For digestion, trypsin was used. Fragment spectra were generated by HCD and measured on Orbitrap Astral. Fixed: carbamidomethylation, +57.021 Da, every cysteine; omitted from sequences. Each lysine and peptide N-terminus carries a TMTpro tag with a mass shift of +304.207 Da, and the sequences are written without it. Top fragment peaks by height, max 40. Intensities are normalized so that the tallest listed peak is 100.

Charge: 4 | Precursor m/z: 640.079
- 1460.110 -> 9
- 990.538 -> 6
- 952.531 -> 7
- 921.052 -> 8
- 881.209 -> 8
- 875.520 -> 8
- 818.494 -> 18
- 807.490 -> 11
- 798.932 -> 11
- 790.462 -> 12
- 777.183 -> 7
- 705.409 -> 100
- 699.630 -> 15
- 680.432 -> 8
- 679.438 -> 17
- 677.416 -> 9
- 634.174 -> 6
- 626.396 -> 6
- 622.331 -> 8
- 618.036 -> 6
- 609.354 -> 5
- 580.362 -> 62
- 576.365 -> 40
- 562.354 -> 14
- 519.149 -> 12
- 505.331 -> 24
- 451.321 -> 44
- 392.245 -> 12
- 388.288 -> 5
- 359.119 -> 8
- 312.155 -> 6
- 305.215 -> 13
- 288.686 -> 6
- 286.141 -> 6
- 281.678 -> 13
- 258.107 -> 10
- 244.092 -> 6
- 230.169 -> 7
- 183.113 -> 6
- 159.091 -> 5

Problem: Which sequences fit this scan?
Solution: {"SLAELGDCNEDLEQVEK": 0.99}

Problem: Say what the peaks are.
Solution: 451.32 (y1), 580.36 (y2), 679.44 (y3), 807.49 (y4), 392.25 (b1), 505.33 (b2), 576.37 (b3), 705.41 (b4), 818.49 (b5), 875.52 (b6), 990.54 (b7), 562.35 (y2-H2O), 281.68 (y2-H2O^2), 790.46 (y4-NH3), 677.42 (a4), 244.09 (NE internal), 258.11 (EQ internal), 286.14 (LGD internal), 359.12 (NED internal), 519.15 (DCNE internal), 305.22 (intact tag)

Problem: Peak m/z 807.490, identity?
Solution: Identity of m/z 807.490: y4 - the last 4 residues (QVEK), charge 1+.

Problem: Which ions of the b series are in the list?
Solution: b1, b2, b3, b4, b5, b6 and b7.